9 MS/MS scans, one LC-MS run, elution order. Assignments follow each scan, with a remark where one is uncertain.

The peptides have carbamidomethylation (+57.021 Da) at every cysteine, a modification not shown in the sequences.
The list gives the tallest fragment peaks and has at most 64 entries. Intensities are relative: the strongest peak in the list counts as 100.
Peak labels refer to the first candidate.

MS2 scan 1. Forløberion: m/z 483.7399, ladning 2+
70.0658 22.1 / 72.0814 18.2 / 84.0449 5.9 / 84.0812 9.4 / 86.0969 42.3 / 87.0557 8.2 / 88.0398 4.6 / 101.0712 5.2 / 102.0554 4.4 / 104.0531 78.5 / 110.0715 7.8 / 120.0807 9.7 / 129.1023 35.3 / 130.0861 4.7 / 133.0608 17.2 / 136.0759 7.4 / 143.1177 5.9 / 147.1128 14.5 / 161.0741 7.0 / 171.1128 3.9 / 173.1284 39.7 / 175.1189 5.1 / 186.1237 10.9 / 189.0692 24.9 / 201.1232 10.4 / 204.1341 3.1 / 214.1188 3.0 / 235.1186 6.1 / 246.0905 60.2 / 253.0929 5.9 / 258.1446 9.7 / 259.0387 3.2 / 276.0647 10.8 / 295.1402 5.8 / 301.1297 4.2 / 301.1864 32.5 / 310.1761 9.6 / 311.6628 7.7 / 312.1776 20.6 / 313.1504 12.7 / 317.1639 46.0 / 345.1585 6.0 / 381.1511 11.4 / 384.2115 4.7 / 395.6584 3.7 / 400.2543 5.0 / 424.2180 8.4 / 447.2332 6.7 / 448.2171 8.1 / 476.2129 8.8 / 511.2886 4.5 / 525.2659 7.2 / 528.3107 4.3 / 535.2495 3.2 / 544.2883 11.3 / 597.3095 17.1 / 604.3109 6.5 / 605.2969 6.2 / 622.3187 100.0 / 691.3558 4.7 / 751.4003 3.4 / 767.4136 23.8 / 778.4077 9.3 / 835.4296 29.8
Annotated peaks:
147.11	y(1)
310.18	y(2)
424.22	y(3)
525.27	y(4)
622.32	y(5)
311.66	y(5)++
778.41	y(7)
835.43	y(8)
189.07	b(2)
246.09	b(3)
345.16	b(4)
129.10	y(1)-H2O
130.09	y(1)-NH3
604.31	y(5)-H2O
605.30	y(5)-NH3
161.07	a(2)
317.16	a(4)
214.12	int GGV
295.14	int PTN-H2O
313.15	int PTN
476.21	int PTNY
70.07	Imm-P
72.08	Imm-V
84.08	Imm-K-NH3
87.06	Imm-N
104.05	Imm-M
136.08	Imm-Y
Putative peptide: MGGVPTNYK
Estimated confidence: 99%
Next best: none

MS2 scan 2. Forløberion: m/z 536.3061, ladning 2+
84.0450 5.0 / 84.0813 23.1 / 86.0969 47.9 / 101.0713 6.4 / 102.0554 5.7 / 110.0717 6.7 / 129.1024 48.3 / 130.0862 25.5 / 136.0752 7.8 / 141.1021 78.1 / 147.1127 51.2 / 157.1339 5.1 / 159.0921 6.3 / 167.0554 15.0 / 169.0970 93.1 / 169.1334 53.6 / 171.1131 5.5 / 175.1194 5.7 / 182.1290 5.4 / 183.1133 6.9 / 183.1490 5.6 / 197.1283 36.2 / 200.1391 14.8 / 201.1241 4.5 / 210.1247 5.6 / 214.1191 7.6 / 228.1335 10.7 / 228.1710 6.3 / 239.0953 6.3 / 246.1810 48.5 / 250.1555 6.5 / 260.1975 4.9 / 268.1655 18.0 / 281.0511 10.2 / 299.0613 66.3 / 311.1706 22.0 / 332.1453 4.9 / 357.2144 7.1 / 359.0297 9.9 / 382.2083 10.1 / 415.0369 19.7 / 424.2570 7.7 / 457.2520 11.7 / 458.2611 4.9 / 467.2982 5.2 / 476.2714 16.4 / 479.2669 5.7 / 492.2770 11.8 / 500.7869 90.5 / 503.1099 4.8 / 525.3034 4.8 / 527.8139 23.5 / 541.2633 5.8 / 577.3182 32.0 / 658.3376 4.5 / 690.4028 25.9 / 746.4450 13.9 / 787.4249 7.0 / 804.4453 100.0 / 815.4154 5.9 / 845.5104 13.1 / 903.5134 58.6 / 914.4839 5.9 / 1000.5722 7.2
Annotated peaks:
147.11	y(1)
246.18	y(2)
476.27	y(4)
577.32	y(5)
690.40	y(6)
804.45	y(7)
903.51	y(8)
1000.57	y(9)
500.79	y(9)++
169.10	b(2)
268.17	b(3)
382.21	b(4)
129.10	y(1)-H2O
130.09	y(1)-NH3
228.17	y(2)-H2O
357.21	y(3)-H2O
458.26	y(4)-H2O
787.42	y(7)-NH3
492.28	y(9)-NH3++
250.16	b(3)-H2O
141.10	a(2)
169.13	int PV-CO
197.13	int PV
200.14	int NL-CO
214.12	int VN
228.13	int NL
311.17	int PVN
332.15	int TTE
424.26	int PVNL
525.30	int PVNLT
84.05	Imm-E-H2O
84.08	Imm-K-NH3
86.10	Imm-L/I
102.06	Imm-E
Putative peptide: APVNLTTEVK
Estimated confidence: 99%
Next best: none

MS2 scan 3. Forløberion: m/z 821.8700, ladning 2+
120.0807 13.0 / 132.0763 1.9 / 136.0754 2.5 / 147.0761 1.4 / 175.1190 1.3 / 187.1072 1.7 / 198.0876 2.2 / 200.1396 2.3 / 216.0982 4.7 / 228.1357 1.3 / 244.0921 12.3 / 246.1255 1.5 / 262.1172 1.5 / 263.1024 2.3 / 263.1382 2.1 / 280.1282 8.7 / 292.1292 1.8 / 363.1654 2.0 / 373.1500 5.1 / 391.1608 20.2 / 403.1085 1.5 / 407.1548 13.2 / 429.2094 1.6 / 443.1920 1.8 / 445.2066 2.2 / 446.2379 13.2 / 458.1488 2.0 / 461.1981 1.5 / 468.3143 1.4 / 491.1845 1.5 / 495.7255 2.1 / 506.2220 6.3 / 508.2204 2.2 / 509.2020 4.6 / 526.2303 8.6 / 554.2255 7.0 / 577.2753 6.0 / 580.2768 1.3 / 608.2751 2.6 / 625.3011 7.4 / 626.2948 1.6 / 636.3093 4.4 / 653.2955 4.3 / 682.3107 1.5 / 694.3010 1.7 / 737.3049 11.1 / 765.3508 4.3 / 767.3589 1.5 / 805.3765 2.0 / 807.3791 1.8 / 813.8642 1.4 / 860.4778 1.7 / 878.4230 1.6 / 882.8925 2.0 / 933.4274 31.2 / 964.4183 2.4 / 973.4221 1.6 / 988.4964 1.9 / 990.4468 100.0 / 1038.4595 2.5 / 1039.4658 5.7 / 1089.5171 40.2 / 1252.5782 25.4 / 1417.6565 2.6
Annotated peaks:
175.12	y(1)
446.24	y(4)
577.28	y(5)
737.30	y(6)
933.43	y(8)
990.45	y(9)
495.73	y(9)++
1089.52	y(10)
1252.58	y(11)
263.10	b(2)
391.16	b(3)
554.23	b(4)
653.30	b(5)
429.21	y(4)-NH3
973.42	y(9)-NH3
682.31	y(12)-NH3++
373.15	b(3)-H2O
363.17	a(3)
526.23	a(4)
625.30	a(5)
216.10	int N(+0.98)Q-CO
244.09	int N(+0.98)Q
263.14	int YV
292.13	int QY
407.15	int N(+0.98)QY
506.22	int N(+0.98)QYV
120.08	Imm-F
136.08	Imm-Y
Putative peptide: FN(+0.98)QYVGPVCMPSSR
Estimated confidence: 98%
Next best: none

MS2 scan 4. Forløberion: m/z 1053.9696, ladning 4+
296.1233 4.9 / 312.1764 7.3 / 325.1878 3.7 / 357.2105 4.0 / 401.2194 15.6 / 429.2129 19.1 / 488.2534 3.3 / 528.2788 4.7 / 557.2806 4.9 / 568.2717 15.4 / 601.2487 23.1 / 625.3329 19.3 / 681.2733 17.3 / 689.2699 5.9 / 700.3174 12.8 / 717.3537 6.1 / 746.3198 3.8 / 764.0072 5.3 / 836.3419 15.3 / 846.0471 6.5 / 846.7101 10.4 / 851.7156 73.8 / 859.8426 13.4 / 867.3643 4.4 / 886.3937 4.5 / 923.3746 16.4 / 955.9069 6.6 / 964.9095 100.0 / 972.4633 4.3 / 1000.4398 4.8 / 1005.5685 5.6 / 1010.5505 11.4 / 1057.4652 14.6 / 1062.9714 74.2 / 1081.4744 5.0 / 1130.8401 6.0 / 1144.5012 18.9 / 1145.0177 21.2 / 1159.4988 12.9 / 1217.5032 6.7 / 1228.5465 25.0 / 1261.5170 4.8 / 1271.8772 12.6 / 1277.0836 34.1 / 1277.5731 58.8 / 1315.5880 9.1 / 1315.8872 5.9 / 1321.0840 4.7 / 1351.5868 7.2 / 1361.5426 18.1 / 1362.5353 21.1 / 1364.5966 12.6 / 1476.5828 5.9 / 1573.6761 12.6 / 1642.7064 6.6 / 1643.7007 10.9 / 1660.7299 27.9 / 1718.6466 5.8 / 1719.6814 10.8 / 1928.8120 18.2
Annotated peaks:
312.18	y(2)
601.25	y(4)
700.32	y(5)
886.39	y(6)
1000.44	y(8)
1057.47	y(9)
1217.50	y(10)
1361.54	y(12)
681.27	y(12)++
1476.58	y(13)
1718.65	y(15)
859.84	y(15)++
1928.81	y(17)
964.91	y(17)++
1062.97	y(19)++
1144.50	y(20)++
1228.55	y(22)++
1277.08	y(23)++
851.72	y(23)+++
401.22	b(4)
488.25	b(5)
972.46	b(9)
1573.68	b(14)
1660.73	b(15)
955.91	y(17)-H2O++
557.28	b(6)-H2O
1642.71	b(15)-H2O
1643.70	b(15)-NH3
325.19	int PIN
429.21	int PPAY
528.28	int PAYPV
568.27	int PINQD
625.33	int PPAYPV
1362.54	y(12) M+1
Putative peptide: AVVMSSYSFN(+0.98)DKDQSPPAYPVPINQDGSCGGGWVCEHR
Estimated confidence: 70%
Next best: AVVMSSYSFNDKDQ(+0.98)SPPAYPVPINQDGSCGGGWVCEHR (confidence 15%)

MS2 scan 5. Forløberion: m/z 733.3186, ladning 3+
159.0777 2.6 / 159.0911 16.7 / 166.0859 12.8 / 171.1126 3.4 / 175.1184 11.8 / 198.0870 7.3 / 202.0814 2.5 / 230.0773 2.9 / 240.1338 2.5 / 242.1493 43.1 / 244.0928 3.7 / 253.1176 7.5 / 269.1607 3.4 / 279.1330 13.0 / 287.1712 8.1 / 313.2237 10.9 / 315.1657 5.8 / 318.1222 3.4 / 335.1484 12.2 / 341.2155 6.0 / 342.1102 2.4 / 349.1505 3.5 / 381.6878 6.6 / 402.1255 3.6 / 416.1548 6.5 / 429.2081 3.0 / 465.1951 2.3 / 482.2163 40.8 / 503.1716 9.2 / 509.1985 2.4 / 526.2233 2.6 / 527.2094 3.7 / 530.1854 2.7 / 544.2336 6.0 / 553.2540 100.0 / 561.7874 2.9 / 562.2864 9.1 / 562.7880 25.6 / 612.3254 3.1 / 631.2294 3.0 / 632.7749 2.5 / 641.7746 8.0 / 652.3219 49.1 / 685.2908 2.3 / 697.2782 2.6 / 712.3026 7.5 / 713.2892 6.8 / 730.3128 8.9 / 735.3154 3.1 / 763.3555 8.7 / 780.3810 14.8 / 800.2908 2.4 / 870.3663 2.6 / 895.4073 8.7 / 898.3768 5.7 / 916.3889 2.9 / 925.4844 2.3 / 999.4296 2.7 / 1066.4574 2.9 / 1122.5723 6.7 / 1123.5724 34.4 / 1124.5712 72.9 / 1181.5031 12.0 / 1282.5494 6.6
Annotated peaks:
175.12	y(1)
335.15	y(2)
482.22	y(3)
553.25	y(4)
652.32	y(5)
780.38	y(6)
895.41	y(7)
1181.50	y(10)
1282.55	y(11)
641.77	y(11)++
159.08	b(2)
315.17	b(4)
429.21	b(5)
544.23	b(6)
730.31	b(7)
916.39	b(8)
318.12	y(2)-NH3
465.20	y(3)-NH3
763.36	y(6)-NH3
632.77	y(11)-H2O++
198.09	b(3)-H2O
526.22	b(6)-H2O
527.21	b(6)-NH3
712.30	b(7)-H2O
713.29	b(7)-NH3
898.38	b(8)-H2O
999.43	b(9)-H2O
287.17	a(4)
171.11	int VA
202.08	int ND-CO
230.08	int ND
244.09	int DQ
402.13	int N(+0.98)GND
416.15	int NDW
159.09	Imm-W
Putative peptide: GTGVNDWWTN(+0.98)GNDQVAFCR
Estimated confidence: 85%
Next best: none

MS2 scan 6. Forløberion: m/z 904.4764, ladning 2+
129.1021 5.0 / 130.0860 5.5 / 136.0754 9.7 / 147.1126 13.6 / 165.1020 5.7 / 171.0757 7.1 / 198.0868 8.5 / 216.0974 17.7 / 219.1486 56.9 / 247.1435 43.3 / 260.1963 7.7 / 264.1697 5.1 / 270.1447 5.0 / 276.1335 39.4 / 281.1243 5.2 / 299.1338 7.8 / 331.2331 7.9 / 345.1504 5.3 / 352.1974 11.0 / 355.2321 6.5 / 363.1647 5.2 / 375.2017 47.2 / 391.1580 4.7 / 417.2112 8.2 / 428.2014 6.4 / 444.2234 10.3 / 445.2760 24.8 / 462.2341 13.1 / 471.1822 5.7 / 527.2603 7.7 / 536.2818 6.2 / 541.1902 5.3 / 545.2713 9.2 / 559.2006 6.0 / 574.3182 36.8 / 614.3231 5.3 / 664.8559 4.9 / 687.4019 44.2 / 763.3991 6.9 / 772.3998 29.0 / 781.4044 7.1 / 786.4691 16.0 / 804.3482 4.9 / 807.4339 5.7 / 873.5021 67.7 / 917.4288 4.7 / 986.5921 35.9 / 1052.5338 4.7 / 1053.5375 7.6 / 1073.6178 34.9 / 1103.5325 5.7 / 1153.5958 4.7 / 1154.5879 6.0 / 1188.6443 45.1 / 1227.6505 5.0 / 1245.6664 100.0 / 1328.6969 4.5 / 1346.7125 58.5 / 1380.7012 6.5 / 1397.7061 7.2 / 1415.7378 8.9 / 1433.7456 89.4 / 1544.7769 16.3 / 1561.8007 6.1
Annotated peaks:
147.11	y(1)
260.20	y(2)
331.23	y(3)
445.28	y(4)
574.32	y(5)
687.40	y(6)
786.47	y(7)
873.50	y(8)
986.59	y(9)
1073.62	y(10)
1188.64	y(11)
1245.67	y(12)
1346.71	y(13)
1433.75	y(14)
1561.80	y(15)
781.40	y(15)++
247.14	b(2)
375.20	b(3)
462.23	b(4)
129.10	y(1)-H2O
130.09	y(1)-NH3
1227.65	y(12)-H2O
1328.70	y(13)-H2O
664.86	y(13)-H2O++
1415.74	y(14)-H2O
1544.78	y(15)-NH3
772.40	y(15)-H2O++
444.22	b(4)-H2O
545.27	b(5)-H2O
804.35	b(8)-H2O
917.43	b(9)-H2O
1103.53	b(11)-H2O
219.15	a(2)
198.09	int QS-H2O
216.10	int QS
276.13	int FQ
363.16	int FQS
Putative peptide: VFQSTGN(+0.98)SISVIENAIK
Estimated confidence: 99%
Next best: none

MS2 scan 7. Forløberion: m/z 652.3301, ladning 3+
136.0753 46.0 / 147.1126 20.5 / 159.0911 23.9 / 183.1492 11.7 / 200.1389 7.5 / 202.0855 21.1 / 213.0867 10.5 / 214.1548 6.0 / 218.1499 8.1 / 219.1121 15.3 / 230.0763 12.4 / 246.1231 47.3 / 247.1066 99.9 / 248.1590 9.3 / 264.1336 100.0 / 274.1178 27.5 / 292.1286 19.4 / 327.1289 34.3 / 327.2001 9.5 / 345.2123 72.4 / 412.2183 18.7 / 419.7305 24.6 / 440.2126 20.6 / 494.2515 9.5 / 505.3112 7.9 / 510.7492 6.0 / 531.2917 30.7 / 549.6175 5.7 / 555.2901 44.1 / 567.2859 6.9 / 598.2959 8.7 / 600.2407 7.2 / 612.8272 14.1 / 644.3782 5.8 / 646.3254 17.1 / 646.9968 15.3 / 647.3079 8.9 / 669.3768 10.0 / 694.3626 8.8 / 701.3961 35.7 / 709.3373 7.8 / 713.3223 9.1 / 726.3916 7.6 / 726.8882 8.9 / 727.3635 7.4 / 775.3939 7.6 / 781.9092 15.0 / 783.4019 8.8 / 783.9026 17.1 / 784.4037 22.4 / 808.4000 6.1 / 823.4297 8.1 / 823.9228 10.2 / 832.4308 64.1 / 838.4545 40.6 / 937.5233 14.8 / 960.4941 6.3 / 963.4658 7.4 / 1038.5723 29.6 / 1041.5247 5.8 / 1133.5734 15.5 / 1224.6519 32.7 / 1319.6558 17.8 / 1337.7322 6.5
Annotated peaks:
147.11	y(1)
248.16	y(2)
345.21	y(3)
531.29	y(4)
644.38	y(5)
701.40	y(6)
838.45	y(7)
419.73	y(7)++
937.52	y(8)
1038.57	y(9)
1224.65	y(10)
612.83	y(10)++
1337.73	y(11)
669.38	y(11)++
726.39	y(12)++
783.90	y(13)++
832.43	y(14)++
555.29	y(14)+++
292.13	b(2)
327.20	y(3)-H2O
775.39	y(13)-NH3++
823.43	y(14)-H2O++
823.92	y(14)-NH3++
274.12	b(2)-H2O
600.24	b(5)-H2O
713.32	b(6)-H2O
647.31	b(11)-H2O++
264.13	a(2)
646.33	precursor-H2O+++
213.09	int PN(+0.98)
230.08	int N(+0.98)N
327.13	int PN(+0.98)N
440.21	int PN(+0.98)NI
494.25	int HGIW
136.08	Imm-Y
159.09	Imm-W
726.89	y(12)++ M+1
784.40	y(13)++ M+1
Putative peptide: QYPN(+0.98)NIWTVHGIWPTK
Estimated confidence: 65%
Next best: QYPNN(+0.98)IWTVHGIWPTK (confidence 30%)
Too few site-determining ions to place the modification firmly.

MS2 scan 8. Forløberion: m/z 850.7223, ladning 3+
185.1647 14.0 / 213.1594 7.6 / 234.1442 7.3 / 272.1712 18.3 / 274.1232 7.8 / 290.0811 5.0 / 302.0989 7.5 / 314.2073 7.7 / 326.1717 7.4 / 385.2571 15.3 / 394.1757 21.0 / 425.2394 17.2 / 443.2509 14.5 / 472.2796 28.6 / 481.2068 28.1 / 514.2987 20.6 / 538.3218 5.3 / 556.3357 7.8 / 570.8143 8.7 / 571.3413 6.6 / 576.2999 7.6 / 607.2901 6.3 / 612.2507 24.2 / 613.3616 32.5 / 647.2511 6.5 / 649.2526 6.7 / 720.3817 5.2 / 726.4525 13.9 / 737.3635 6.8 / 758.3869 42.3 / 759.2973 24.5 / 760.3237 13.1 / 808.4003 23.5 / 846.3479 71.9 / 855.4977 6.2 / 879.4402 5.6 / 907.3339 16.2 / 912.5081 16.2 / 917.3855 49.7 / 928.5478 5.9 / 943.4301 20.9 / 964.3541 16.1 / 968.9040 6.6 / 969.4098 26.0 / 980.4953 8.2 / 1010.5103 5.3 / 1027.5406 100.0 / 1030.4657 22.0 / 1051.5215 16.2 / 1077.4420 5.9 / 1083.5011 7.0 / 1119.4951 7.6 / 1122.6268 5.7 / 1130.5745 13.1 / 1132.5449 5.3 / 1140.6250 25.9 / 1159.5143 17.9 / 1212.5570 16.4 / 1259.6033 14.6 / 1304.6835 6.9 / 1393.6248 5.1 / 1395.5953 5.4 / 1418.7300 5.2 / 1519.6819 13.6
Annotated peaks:
234.14	y(2)
394.18	y(3)
481.21	y(4)
612.25	y(5)
846.35	y(7)
917.39	y(8)
1030.47	y(9)
1159.51	y(10)
968.90	y(16)++
213.16	b(2)
314.21	b(3)
443.25	b(4)
556.34	b(5)
613.36	b(6)
1259.60	b(11)
1519.68	b(13)
425.24	b(4)-H2O
538.32	b(5)-H2O
185.16	a(2)
647.25	int PPYCE
969.41	y(16)++ M+1
Putative peptide: VLTELGPPYCEMELASFMSCSK as its M+1 isotope
Estimated confidence: 99%
Next best: none

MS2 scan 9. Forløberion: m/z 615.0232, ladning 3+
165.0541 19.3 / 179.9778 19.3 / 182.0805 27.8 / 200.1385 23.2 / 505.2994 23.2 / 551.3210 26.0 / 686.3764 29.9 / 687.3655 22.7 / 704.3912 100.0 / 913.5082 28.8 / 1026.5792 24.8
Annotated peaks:
505.30	y(5)
704.39	y(7)
686.38	b(6)
913.51	b(8)
1026.58	b(9)
687.37	y(7)-NH3
Putative peptide: N(+0.98)LIKESLNLIQATVGTK
Estimated confidence: 75%
Next best: NLIKESLN(+0.98)LIQATVGTK (confidence 10%)
Too few site-determining ions to place the modification firmly.

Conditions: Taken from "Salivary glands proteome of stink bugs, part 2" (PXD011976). The sample was sourced from Nezara viridula. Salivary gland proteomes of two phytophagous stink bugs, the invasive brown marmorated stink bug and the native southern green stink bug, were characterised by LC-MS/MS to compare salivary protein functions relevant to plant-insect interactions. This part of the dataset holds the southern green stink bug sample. Experimental condition: material: salivary glands; sex and stage: mature female; extract: soluble protein extract, trypsin digest. Digestion of the proteins employed trypsin. The mass spectrometer was Q Exactive Plus.